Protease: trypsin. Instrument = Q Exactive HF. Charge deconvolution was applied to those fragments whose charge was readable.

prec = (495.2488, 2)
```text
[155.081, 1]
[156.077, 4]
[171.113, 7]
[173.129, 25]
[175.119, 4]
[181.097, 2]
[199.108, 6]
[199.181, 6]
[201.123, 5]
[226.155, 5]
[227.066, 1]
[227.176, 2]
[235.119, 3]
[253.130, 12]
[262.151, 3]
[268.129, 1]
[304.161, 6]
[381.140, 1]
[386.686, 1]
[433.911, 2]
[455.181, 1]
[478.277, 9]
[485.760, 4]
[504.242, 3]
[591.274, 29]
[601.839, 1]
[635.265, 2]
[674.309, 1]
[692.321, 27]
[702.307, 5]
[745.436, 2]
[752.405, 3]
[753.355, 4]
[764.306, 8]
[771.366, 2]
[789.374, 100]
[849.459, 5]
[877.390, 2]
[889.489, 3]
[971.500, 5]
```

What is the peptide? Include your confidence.
SLPTSAEER
Conf.: very strong
Also possible: nothing close

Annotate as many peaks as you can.
int PT-CO = 171.113, a(2) = 173.129, y(1) = 175.119, int PT-H2O = 181.097, int PT = 199.108, b(2) = 201.123, y(2) = 304.161, y(4) = 504.242, y(5) = 591.274, y(6)-H2O = 674.309, y(6) = 692.321, y(7)-H2O = 771.366, y(7) = 789.374

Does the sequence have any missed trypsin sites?
No.